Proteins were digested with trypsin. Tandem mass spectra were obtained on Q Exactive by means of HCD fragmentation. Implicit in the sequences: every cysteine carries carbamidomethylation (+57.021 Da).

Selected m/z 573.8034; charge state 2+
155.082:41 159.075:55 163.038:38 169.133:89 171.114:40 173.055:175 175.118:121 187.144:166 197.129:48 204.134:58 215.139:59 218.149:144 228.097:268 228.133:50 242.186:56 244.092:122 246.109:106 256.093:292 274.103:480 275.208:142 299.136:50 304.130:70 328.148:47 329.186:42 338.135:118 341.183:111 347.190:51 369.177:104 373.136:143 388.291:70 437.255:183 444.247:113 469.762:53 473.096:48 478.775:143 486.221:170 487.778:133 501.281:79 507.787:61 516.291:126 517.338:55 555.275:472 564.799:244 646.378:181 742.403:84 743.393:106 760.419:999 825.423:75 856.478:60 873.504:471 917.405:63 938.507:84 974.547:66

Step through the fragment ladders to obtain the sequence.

The precursor at m/z 573.8034 with charge 2+ has a neutral mass of 1145.592 Da.

y series read C-terminus first; origin at water plus a proton (19.018):
y2 275.208: +256.190 = possibly K + K
y3 388.291: +113.083 = L/I
y4 517.338: +129.047 = E
y5 646.378: +129.040 = E
y6 760.419: +114.041 = N
y7 873.504: +113.085 = L/I
y8 974.547: +101.043 = T
From the last y ion up to MH+: 172.05 = a mass that would fit D + G

b series, N-terminal residue first, counted from a proton (1.007):
b2 173.055: +172.048 = a mass that would fit D + G
b3 274.103: +101.048 = T

These singly charged ions give only part of the sequence: {172.048}TLNEEL{256.190}. I and L are not distinguished.

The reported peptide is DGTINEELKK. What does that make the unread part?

172.048 = DG (calculated 172.048)
256.190 = KK (calculated 256.190)
Total: 1145.593 Da calculated, 1145.592 Da from the precursor.

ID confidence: 0.99
Peak identities:
GT internal	159.08
b2	173.06
TI-CO internal	187.14
TI-H2O internal	197.13
TI internal	215.14
IN internal	228.13
LK internal	242.19
NE internal	244.09
a3	246.11
b3-H2O	256.09
b3	274.10
y2	275.21
b4-H2O	369.18
NEE internal	373.14
y3	388.29
y7 2+	437.26
y8-H2O 2+	478.78
INEE internal	486.22
y8 2+	487.78
y9 2+	516.29
y4	517.34
parent-H2O 2+	564.80
y5	646.38
y6-H2O	742.40
y6-NH3	743.39
y6	760.42
y7-NH3	856.48
y7	873.50
y8	974.55